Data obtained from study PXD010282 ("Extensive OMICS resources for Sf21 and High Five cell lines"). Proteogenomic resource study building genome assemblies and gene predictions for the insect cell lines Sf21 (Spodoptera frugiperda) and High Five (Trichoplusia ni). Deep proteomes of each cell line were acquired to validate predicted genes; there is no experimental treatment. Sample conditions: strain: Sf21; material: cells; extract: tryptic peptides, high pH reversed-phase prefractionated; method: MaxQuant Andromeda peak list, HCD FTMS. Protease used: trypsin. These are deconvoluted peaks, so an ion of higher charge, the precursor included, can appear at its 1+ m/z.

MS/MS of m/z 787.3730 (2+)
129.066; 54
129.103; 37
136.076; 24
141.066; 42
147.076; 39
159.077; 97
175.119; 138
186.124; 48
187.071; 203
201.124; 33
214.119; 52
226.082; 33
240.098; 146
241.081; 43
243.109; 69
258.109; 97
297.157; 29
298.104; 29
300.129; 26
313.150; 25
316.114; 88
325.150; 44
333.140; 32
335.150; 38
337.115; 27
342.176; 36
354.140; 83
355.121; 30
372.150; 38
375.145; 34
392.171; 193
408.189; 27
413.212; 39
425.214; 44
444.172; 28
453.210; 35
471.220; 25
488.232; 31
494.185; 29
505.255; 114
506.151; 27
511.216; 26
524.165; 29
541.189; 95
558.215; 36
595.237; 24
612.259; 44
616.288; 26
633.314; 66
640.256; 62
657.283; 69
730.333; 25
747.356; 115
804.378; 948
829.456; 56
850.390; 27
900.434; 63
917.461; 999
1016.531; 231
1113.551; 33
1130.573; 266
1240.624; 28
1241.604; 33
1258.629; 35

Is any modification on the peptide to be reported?
Yes, list carbamidomethylation on C13.

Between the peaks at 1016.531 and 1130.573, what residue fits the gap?
Gap 114.042: asparagine (N), residue mass 114.043.

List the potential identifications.
GEEQNVIGNQLGC[Carbamidomethyl]R (confidence 99%)

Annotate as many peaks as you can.
159.08 = a2, 175.12 = y1, 186.12 = int(NV-CO), 187.07 = b2, 214.12 = int(NV), 240.10 = int(EQ-H2O), 243.11 = int(QN), 258.11 = int(EQ), 298.10 = b3-H2O, 300.13 = int(GNQ), 316.11 = b3, 335.15 = y2, 342.18 = int(QNV), 354.14 = int(EQN-H2O), 372.15 = int(EQN), 375.15 = y3-NH3, 392.17 = y3, 413.21 = int(IGNQ), 444.17 = b4, 471.22 = int(EQNV), 488.23 = y4-NH3, 505.26 = y4, 541.19 = b5-NH3, 558.22 = b5, 616.29 = y5-NH3, 633.31 = y5, 640.26 = b6-NH3, 657.28 = b6, 730.33 = y6-NH3, 747.36 = y6, 804.38 = y7, 900.43 = y8-NH3, 917.46 = y8, 1016.53 = y9, 1113.55 = y10-NH3, 1130.57 = y10, 1241.60 = y11-NH3, 1258.63 = y11

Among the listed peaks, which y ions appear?
y1, y2, y3, y4, y5, y6, y7, y8, y9, y10 and y11.

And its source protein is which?
Nucleolar protein 9 (LOC118277547, A0A9R0ERY4, Spodoptera frugiperda), residues 86 to 99; the same sequence is also encoded elsewhere (other genes: 1).

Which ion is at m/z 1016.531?
The annotation at m/z 1016.531 is y9, which stands for the last 9 residues (VIGNQLGCR), charge 1+.

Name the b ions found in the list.
b2, b3, b4, b5 and b6.